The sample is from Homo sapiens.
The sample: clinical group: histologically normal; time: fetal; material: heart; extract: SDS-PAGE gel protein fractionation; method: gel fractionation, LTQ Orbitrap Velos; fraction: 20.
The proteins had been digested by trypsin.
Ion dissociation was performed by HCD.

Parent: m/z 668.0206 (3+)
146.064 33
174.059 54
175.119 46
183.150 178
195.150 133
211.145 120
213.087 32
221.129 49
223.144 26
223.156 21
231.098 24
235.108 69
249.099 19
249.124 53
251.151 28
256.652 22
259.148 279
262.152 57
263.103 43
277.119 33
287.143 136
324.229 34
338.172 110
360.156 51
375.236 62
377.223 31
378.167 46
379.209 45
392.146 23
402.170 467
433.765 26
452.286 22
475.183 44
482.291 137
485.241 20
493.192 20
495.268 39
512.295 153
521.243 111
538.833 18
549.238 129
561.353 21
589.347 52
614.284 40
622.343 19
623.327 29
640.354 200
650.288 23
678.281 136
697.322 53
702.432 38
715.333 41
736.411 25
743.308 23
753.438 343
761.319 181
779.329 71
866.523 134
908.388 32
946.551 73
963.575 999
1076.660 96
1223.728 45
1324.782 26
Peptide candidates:
* [+42.0106]-MLDFETFLPILQHISR: 0.99
Modifications: acetylation on the N-terminus
Precursor mass error: +0.3 ppm
Matched intensity: 91%
Backbone bonds with an ion: 15 of 15
Organism: Homo sapiens
Neutral mass: 2001.040 Da
Peaks accounted for:
963.575,y8
402.170,b3
753.438,y6
259.148,a2
640.354,y5
761.319,b6-H2O
183.150,internal LP-CO
512.295,y4
482.291,y8(2+)
287.143,b2
678.281,b5
866.523,y7
549.238,b4
211.145,internal LP
521.243,a4
1076.660,y9
946.551,y8-NH3
779.329,b6
235.108,internal DF-CO
375.236,y3
262.152,y2
174.059,b1
249.124,internal TF
589.347,internal PILQH
360.156,internal FET-H2O
221.129,internal TF-CO
378.167,internal FET
175.119,y1
1223.728,y10
379.209,internal LQH
263.103,internal DF
495.268,y4-NH3
702.432,internal PILQHI
324.229,internal LPI
146.064,a1
277.119,internal FE
908.388,b7-H2O
213.087,internal ET-H2O
377.223,y6(2+)
623.327,y5-NH3
251.151,internal HI
433.765,y7(2+)
1324.782,y11
736.411,y6-NH3
231.098,internal ET
392.146,internal DFE
650.288,a5
256.652,y4(2+)
452.286,internal PILQ
223.156,internal HI-CO
493.192,internal DFET
622.343,y5-H2O
538.833,y9(2+)